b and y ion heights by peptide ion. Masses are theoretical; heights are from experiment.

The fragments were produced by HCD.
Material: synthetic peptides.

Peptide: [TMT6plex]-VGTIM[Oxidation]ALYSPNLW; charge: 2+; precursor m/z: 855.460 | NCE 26
[205.097:12] = y1
[318.181:20] = y2
[329.239:3] = b1
[432.224:3] = y3
[529.277:92] = y4
[600.392:6] = b4
[616.309:38] = y5
[747.427:8] = b5
[779.372:6] = y6
[818.464:27] = b6
[931.548:64] = b7
[1094.612:83] = b8
[1181.644:100] = b9
[1392.740:9] = b11

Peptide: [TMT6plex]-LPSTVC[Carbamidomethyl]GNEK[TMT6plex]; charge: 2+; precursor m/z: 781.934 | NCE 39
[343.254:100] = b1
[376.276:31] = y1
[418.710:2] = y5++
[440.307:3] = b2
[505.318:12] = y2
[527.339:6] = b3
[610.811:5] = y9++
[619.361:7] = y3
[628.387:10] = b4
[676.383:24] = y4
[727.455:7] = b5
[836.413:35] = y5
[887.486:3] = b6
[935.482:10] = y6
[944.507:1] = b7
[1036.529:7] = y7
[1058.550:2] = b8
[1123.562:7] = y8
[1187.593:3] = b9
[1220.614:56] = y9

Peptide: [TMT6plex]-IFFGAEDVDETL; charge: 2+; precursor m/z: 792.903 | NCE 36
[132.102:10] = y1
[233.150:30] = y2
[343.254:28] = b1
[490.323:30] = b2
[637.391:25] = b3
[694.413:44] = b4
[765.450:49] = b5
[894.492:23] = b6
[1009.519:100] = b7
[1108.588:10] = b8
[1223.615:22] = b9
[1352.657:5] = b10

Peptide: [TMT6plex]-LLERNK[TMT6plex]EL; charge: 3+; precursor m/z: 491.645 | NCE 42
[132.102:16] = y1
[343.254:100] = b1
[371.245:21] = b4++
[428.266:7] = b5++
[444.777:36] = y5++
[456.338:94] = b2
[509.298:21] = y6++
[565.840:57] = y7++
[585.381:69] = b3
[618.402:23] = y3
[732.445:29] = y4
[855.525:18] = b5

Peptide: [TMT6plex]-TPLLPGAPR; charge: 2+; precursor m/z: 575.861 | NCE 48
[175.119:44] = y1
[249.145:4] = y5++
[272.172:50] = y2
[331.218:100] = b1
[343.209:10] = y3
[400.230:8] = y4
[428.271:4] = b2
[497.283:56] = y5
[541.355:63] = b3
[610.367:10] = y6
[654.439:27] = b4
[723.451:6] = y7
[808.513:6] = b6
[820.504:33] = y8

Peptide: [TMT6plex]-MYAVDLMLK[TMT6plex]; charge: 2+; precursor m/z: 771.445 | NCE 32
[361.211:66] = b1
[376.276:60] = y1
[489.360:37] = y2
[524.274:46] = b2
[595.311:50] = b3
[620.400:32] = y3
[694.380:40] = b4
[733.484:85] = y4
[809.406:100] = b5
[848.511:47] = y5
[922.491:32] = b6
[947.580:29] = y6
[1018.617:30] = y7
[1053.531:29] = b7
[1166.615:18] = b8
[1181.680:37] = y8